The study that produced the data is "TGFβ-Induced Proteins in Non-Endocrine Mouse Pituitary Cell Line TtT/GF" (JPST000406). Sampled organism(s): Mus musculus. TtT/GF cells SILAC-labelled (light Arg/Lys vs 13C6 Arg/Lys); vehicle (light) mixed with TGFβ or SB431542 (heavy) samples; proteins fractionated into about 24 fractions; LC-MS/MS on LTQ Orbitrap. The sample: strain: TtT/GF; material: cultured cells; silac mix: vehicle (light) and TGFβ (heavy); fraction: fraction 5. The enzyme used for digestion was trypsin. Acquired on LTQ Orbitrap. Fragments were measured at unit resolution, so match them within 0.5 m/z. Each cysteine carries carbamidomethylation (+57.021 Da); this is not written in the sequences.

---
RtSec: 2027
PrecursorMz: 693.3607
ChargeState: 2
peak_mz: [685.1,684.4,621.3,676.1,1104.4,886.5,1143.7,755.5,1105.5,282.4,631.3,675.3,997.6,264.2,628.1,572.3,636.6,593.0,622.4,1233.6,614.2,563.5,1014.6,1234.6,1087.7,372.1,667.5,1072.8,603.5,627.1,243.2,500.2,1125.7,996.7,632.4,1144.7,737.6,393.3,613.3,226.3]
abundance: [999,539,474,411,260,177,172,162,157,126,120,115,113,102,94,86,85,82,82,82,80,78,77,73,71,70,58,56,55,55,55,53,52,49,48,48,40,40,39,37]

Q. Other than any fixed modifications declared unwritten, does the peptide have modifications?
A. Yes. Modification entry: a heavy SILAC label on K6 and a heavy SILAC label on K11.

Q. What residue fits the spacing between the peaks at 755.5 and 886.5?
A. The step is 131.0; methionine (M) has residue mass 131.0 and matches it.

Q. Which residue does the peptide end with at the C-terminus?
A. Lysine (K)

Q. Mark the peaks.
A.
282.4,y2 +EK(+6)
621.3,y5 +PLE
755.5,y6 +K(+6)
886.5,y7 +M
1014.6,y8 +Q
1143.7,y9 +E
572.3,y9^2+
636.6,y10^2+ +Q
243.2,b2 +NQ
372.1,b3 +E
500.2,b4 +Q
631.3,b5 +M
1233.6,b10
264.2,y2-H2O
393.3,y3-H2O
603.5,y5-H2O
737.6,y6-H2O
996.7,y8-H2O
997.6,y8-NH3
1125.7,y9-H2O
563.5,y9-H2O^2+
226.3,b2-NH3
613.3,b5-H2O
614.2,b5-NH3
1087.7,b9-NH3
684.4,parent-H2O^2+
622.4,y5 M+1
632.4,b5 M+1
1144.7,y9 M+1
1234.6,b10 M+1

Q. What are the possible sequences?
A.
#1 NQEQMK(+6)PLEEK(+6), probability 99%

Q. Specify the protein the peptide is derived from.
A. 26S proteasome regulatory subunit 4 (Psmc1, P62192), residues 81 to 91.

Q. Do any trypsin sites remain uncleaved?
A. Count: 0.